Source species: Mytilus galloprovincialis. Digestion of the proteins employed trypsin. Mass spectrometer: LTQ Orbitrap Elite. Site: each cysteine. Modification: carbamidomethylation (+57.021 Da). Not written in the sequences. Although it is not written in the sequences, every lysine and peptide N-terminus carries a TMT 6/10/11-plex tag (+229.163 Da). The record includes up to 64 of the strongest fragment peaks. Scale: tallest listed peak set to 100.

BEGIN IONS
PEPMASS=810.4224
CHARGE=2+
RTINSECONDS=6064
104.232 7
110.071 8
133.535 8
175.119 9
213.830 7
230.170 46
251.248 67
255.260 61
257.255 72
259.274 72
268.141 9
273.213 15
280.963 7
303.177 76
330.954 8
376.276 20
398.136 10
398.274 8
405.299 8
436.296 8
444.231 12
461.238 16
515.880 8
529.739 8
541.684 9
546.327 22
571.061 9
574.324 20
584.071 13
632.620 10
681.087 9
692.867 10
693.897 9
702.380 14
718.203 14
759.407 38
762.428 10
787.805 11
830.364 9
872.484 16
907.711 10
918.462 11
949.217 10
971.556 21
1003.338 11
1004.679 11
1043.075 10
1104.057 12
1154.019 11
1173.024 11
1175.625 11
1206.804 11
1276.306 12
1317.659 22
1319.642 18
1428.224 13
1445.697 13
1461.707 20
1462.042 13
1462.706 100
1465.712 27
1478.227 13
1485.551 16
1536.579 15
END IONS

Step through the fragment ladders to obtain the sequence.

Precursor record: m/z 810.4224 | charge 2+ | neutral mass 1618.830 Da.

y series, read from the C-terminus, beginning at water plus a proton (19.018):
y1 175.119: +156.101 = R
y2 303.177: +128.058 = Q
y ion 918.462: +615.285 = a stretch of undetermined residues
y ion 1319.642: +401.180 = a stretch of undetermined residues
Gap from the last y ion to MH+: 300.20 = A with the terminal +229.16

b series (read from the N-terminus; start 1.007, a proton):
b2 461.238: +460.231 = a gap (could be A + C(+57.02), after taking off the terminal +229.16, in either order)
b3 574.324: +113.086 = L/I
b4 702.380: +128.056 = Q
b5 759.407: +57.027 = G
b6 872.484: +113.077 = L/I
b7 971.556: +99.072 = V
b ion 1317.659: +346.103 = a gap (could be C(+57.02) + W, in either order)
Subtract the last b ion from the whole peptide (MH+, less water): 284.17 = a gap (could be Q + R, in either order)

Between the cleavages of b 461.238 and y 1319.642, by the precursor mass: 160.04 = C(+57.02)

Combined: ACLQGLV(346.103 Da)QR. These steps give only the mass of each gap. Read L as L or I.

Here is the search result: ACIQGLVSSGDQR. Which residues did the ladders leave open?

346.103 = SSGD (calculated 346.112)
Calculated mass 1618.830 Da; observed 1618.830 Da.

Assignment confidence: almost certain
Annotation: 175.12 [y1+] | 230.17 [tag ion] | 273.21 [a1+] | 303.18 [y2+] | 461.24 [b2+] | 546.33 [a3+] | 574.32 [b3+] | 702.38 [b4+] | 759.41 [b5+] | 872.48 [b6+] | 918.46 [y9+] | 971.56 [b7+] | 1317.66 [b11+] | 1319.64 [y12+]